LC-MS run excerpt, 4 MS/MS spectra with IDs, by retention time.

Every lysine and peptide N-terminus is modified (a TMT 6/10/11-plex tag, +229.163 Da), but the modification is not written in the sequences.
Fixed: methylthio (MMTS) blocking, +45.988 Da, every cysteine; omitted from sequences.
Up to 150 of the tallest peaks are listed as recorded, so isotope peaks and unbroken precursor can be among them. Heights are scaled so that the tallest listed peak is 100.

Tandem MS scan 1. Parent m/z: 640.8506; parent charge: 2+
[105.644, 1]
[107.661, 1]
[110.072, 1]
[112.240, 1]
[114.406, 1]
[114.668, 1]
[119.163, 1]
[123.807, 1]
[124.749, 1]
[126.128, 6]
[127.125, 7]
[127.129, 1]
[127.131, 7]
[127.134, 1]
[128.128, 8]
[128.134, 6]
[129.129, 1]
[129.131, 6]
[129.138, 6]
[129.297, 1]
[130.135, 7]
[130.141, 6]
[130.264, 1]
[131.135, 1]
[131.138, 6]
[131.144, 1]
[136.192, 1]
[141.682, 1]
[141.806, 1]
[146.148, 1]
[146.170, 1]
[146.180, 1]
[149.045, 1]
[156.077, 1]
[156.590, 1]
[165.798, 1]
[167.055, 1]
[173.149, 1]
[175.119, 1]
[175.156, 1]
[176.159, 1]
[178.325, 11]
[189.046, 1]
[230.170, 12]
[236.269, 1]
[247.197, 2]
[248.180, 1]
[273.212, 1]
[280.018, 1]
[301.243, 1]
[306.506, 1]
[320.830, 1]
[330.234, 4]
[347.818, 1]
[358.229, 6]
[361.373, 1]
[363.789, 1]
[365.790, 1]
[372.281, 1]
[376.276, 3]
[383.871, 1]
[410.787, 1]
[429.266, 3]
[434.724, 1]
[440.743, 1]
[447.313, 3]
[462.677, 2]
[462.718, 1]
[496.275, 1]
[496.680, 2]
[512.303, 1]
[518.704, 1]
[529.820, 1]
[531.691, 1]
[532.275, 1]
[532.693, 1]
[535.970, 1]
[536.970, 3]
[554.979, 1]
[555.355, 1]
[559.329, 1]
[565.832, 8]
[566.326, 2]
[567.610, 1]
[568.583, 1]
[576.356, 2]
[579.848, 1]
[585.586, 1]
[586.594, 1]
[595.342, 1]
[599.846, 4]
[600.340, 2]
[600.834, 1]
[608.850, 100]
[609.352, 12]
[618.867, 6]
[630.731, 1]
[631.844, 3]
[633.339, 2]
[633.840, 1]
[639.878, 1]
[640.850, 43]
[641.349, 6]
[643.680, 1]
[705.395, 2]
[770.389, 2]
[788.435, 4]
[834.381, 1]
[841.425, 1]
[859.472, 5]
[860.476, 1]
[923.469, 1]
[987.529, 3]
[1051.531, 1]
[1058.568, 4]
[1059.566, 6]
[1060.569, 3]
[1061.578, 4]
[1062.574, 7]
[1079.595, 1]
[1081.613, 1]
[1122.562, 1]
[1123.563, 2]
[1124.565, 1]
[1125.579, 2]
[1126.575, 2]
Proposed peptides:
  QAM(ox)EEAK (prob. 0.90)
Ions assigned:
prec-CH4SO^2	608.850
prec^2	640.850
prec-CH4SO^2 M+1	609.352
intact tag	230.170
tag reporter	128.128
tag reporter	130.135
tag reporter	127.125
tag reporter	127.131
tag reporter	129.138
tag reporter	131.138
b_4-CH4SO	641.349
tag reporter	130.141
b_1	358.229
tag reporter	129.131
tag reporter	128.134
tag reporter	126.128
y_6-CH4SO	859.472
a_1	330.234
y_5-CH4SO	788.435
prec-H2O^2	631.844
y_1	376.276
y_2	447.313
b_2	429.266
y_3	576.356
y_4	705.395
b_5-CH4SO	770.389
y_6	923.469
b_6-CH4SO	841.425
b_3-CH4SO	512.303
y_6-CH4SO M+1	860.476
y_3-NH3	559.329
tag reporter	127.134
b_5	834.381
tag reporter	131.135
tag reporter	127.129
tag reporter	131.144
tag reporter	129.129

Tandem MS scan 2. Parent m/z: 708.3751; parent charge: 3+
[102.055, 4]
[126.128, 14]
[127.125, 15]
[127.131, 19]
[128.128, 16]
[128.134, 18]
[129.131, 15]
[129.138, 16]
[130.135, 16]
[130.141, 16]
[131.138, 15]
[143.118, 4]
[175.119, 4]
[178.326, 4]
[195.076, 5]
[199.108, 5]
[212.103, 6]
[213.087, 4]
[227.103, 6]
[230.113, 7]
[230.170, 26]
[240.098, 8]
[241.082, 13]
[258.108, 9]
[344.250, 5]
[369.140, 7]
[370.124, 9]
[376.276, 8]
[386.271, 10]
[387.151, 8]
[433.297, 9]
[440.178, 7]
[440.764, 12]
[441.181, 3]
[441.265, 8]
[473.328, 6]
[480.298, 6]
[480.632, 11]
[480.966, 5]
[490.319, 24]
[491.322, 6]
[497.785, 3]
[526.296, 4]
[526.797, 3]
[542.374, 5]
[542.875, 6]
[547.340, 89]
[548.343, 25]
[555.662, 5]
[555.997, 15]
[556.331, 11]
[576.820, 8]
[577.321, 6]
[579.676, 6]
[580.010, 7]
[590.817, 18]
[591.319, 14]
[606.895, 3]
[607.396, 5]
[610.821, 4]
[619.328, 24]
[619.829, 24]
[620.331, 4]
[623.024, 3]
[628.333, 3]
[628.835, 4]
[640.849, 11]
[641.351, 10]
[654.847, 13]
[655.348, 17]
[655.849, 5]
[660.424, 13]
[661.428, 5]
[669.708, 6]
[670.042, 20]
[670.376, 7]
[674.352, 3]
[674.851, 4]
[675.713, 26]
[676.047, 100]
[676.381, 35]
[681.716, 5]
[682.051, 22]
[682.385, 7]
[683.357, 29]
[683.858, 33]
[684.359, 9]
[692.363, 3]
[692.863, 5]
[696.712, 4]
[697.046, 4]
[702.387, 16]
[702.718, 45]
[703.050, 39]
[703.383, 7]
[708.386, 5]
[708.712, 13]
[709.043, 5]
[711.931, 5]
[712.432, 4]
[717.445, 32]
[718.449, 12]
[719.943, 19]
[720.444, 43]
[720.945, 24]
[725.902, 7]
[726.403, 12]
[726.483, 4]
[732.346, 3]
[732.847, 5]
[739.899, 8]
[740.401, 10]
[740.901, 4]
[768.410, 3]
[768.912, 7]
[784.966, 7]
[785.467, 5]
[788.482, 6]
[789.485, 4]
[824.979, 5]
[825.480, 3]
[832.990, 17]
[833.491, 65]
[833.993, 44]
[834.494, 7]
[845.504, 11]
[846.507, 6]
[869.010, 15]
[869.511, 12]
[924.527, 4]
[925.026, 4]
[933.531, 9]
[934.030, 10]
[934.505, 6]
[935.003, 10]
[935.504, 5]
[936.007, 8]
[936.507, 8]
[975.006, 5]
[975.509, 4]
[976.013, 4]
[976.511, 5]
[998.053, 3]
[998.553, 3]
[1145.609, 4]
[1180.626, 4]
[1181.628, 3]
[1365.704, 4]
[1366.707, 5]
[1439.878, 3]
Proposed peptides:
  RPITGGS(ph)GGGEGAGLGGGK (prob. 0.90)
  RPIT(ph)GGSGGGEGAGLGGGK (prob. 0.05)
Ions assigned (top candidate):
y_4	547.340
b_14-H3PO4^2 M+1	683.858
y_6	717.445
b_14-H3PO4^2	683.357
intact tag	230.170
prec-H3PO4^3	675.713
y_4 M+1	548.343
b_12-H3PO4^2 M+1	619.829
y_3	490.319
b_12-H3PO4^2	619.328
tag reporter	127.131
tag reporter	128.134
b_11-H3PO4^2	590.817
b_13-H3PO4^2 M+1	655.348
tag reporter	128.128
tag reporter	130.141
tag reporter	130.135
tag reporter	129.138
tag reporter	131.138
tag reporter	127.125
tag reporter	129.131
tag reporter	126.128
b_11-H3PO4^2 M+1	591.319
b_13-H3PO4^2	654.847
y_5	660.424
y_6 M+1	718.449
b_7-H3PO4^2	440.764
y_8	845.504
b_1	386.271
b_15-H3PO4^2 M+1	740.401
y_2	433.297
b_14-H3PO4^2 M+2	684.359
int. EGA	258.108
y_1	376.276
b_7-H3PO4^2 M+1	441.265
b_15-H3PO4^2	739.899
int. EGA-H2O	240.098
y_8 M+1	846.507
y_3 M+1	491.322
y_7	788.482
b_14-H3PO4 M+1	1366.707
b_13-H3PO4^2 M+2	655.849
b_14^2 M+1	732.847
y_5 M+1	661.428
b_10-H3PO4^2	526.296
b_12-H3PO4^2 M+2	620.331
b_14-H3PO4	1365.704
imm(E)	102.055
b_15-H3PO4^2 M+2	740.901
y_12	1145.609
b_11-H3PO4	1180.626
y_7 M+1	789.485
b_10-H3PO4^2 M+1	526.797
b_16-H3PO4^2	768.410
b_9-H3PO4^2	497.785
b_14^2	732.346
b_11-H3PO4 M+1	1181.628

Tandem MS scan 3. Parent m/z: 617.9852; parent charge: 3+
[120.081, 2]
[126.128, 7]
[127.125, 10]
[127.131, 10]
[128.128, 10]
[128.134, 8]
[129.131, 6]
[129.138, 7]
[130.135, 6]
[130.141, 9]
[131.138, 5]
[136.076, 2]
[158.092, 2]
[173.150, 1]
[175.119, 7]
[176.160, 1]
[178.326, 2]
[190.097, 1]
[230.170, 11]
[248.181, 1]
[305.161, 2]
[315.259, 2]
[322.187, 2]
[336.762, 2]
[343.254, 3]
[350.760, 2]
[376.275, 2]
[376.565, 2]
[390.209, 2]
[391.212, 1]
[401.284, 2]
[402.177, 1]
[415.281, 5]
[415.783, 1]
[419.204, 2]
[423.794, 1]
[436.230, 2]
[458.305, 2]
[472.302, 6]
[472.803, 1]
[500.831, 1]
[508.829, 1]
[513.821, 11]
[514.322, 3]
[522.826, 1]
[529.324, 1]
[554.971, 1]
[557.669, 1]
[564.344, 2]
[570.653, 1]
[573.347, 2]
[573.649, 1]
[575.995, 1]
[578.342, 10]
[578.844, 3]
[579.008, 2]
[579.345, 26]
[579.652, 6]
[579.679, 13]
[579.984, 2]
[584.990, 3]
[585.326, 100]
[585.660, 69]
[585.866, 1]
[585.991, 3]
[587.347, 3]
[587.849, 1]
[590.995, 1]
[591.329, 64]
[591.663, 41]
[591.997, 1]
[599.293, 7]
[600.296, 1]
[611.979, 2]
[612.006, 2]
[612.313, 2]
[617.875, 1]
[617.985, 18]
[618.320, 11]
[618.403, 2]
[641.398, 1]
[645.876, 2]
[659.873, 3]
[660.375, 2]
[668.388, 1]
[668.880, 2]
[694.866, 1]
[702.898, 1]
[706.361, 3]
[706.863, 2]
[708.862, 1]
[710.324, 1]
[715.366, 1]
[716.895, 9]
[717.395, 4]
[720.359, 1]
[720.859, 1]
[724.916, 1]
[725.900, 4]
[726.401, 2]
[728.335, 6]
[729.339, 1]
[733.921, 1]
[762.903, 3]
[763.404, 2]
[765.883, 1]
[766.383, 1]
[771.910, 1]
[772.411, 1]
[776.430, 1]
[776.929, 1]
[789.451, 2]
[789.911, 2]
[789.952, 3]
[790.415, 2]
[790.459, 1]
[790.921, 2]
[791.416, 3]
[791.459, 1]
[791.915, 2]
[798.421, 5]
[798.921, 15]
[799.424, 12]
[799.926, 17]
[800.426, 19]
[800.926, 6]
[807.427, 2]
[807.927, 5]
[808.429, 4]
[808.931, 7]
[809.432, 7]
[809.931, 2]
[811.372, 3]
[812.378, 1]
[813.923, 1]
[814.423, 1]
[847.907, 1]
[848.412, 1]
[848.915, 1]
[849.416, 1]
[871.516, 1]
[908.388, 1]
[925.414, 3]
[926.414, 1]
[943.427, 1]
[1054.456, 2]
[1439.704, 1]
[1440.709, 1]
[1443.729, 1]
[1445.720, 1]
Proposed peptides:
  LKENT(ph)EYNFR (prob. 0.99)
Ions assigned:
prec-H3PO4^3	585.326
prec-H3PO4^3 M+1	585.660
prec^3	617.985
intact tag	230.170
prec^3 M+1	618.320
b_5-H3PO4^2	513.821
tag reporter	127.125
tag reporter	128.128
b_6-H3PO4^2	578.342
tag reporter	127.131
b_8-H3PO4^2	716.895
tag reporter	130.141
tag reporter	128.134
tag reporter	129.138
y_4	599.293
y_1	175.119
tag reporter	126.128
tag reporter	129.131
b_4^2	472.302
tag reporter	130.135
y_5	728.335
tag reporter	131.138
b_3^2	415.281
b_8-H3PO4^2 M+1	717.395
b_7-H3PO4^2	659.873
y_9-H3PO4^2	706.361
b_5-H3PO4^2 M+1	514.322
b_6-H3PO4^2 M+1	578.844
prec-H3PO4^3 M+2	585.991
b_1	343.254
y_7-H3PO4	925.414
y_6-H3PO4	811.372
imm(F)	120.081
b_2^2	350.760
y_2	322.187
y_1-NH3	158.092
prec-H2O^3 M+1	612.313
y_2-NH3	305.161
a_1	315.259
imm(Y)	136.076
y_8-H3PO4	1054.456
prec-H2O^3	611.979
y_9-H3PO4^2 M+1	706.863
y_3	436.230
b_7-H3PO4^2 M+1	660.375
y_3-NH3	419.204
b_8^2	765.883
b_3^2 M+1	415.783
y_4 M+1	600.296
y_5 M+1	729.339
y_5-H2O	710.324
b_4^2 M+1	472.803
b_8^2 M+1	766.383
y_6-H3PO4 M+1	812.378
y_7-H3PO4 M+1	926.414
b_7^2	708.862

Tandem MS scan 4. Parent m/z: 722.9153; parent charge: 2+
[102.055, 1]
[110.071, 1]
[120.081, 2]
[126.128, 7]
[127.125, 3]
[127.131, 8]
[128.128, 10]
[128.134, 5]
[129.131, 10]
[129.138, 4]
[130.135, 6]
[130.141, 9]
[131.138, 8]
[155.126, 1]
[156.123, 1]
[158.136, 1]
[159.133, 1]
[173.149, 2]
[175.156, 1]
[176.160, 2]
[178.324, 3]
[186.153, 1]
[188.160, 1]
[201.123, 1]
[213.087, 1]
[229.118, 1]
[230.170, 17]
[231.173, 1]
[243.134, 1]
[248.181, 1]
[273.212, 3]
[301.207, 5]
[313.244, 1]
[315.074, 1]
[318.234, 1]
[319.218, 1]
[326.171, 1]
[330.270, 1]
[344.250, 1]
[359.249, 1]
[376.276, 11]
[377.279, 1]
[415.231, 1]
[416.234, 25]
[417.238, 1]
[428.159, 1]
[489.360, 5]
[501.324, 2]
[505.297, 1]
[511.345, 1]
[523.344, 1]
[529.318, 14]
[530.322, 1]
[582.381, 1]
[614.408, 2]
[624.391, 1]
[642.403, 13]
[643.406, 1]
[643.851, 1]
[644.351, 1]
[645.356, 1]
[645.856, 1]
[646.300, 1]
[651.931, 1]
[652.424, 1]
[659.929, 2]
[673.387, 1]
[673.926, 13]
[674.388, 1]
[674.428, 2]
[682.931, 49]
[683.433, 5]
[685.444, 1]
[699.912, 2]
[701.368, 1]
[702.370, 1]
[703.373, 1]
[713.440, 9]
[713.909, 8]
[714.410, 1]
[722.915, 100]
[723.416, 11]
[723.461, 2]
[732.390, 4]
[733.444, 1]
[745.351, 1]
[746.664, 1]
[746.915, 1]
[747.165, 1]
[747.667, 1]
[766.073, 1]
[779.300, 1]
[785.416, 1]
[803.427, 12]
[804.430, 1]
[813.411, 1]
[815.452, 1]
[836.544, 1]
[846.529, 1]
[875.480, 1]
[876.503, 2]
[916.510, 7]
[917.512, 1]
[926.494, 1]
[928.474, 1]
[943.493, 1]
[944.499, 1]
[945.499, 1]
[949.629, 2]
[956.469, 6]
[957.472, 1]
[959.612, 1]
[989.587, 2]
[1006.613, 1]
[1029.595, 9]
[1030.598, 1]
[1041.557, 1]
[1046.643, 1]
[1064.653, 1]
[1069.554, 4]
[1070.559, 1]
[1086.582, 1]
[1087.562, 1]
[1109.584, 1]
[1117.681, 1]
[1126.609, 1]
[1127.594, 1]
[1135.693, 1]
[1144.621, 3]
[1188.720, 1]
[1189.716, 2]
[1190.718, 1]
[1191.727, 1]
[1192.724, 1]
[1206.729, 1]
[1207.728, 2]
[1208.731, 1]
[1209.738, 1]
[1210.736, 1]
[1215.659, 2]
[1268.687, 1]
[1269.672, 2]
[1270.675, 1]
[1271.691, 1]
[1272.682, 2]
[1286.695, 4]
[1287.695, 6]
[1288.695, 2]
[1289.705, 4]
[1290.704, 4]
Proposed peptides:
  ADLIAY(ph)LK (prob. 0.99)
Ions assigned:
prec^2	722.915
b_2	416.234
intact tag	230.170
b_3	529.318
b_4	642.403
prec-H3PO4^2	673.926
y_4	803.427
prec^2 M+1	723.416
y_1	376.276
tag reporter	129.131
tag reporter	128.128
tag reporter	130.141
b_5	713.440
y_6	1029.595
tag reporter	131.138
prec-H2O^2	713.909
tag reporter	127.131
tag reporter	126.128
y_5	916.510
b_6	956.469
tag reporter	130.135
b_1	301.207
y_2	489.360
tag reporter	128.134
tag reporter	129.138
y_3	732.390
b_7	1069.554
tag reporter	127.125
y_7	1144.621
a_1	273.212
a_4	614.408
a_3	501.324
prec-H3PO4^2 M+1	674.428
y_6 M+1	1030.598
b_2 M+1	417.238
prec-H2O^2 M+1	714.410
a_5	685.444
y_5 M+1	917.512
a_7	1041.557
y_4 M+1	804.430
b_4 M+1	643.406
b_6 M+1	957.472
int. AY(ph)	315.074
int. IAY(ph)	428.159
y_1 M+1	377.279
int. DL	229.118
y_1-NH3	359.249
b_7 M+1	1070.559
y_7-NH3	1127.594
intact tag M+1	231.173
a_6	928.474
b_3 M+1	530.322
y_4-H2O	785.416
y_7-H2O	1126.609
int. DL-CO	201.123
b_4-H2O	624.391

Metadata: Organism(s): Mus musculus. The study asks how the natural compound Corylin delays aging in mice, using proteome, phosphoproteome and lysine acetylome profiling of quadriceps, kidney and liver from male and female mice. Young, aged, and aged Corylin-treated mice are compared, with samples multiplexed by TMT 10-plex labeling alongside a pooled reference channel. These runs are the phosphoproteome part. Experimental condition: strain: C57BL/6J; material: quadriceps muscle; extract: TiO2 phosphopeptide enrichment (acetyl-lysine flow-through); sex: male; mixed groups: young, aged, aged + Corylin, pooled reference. Cleavage enzyme: trypsin. Instrument: Orbitrap Fusion Lumos.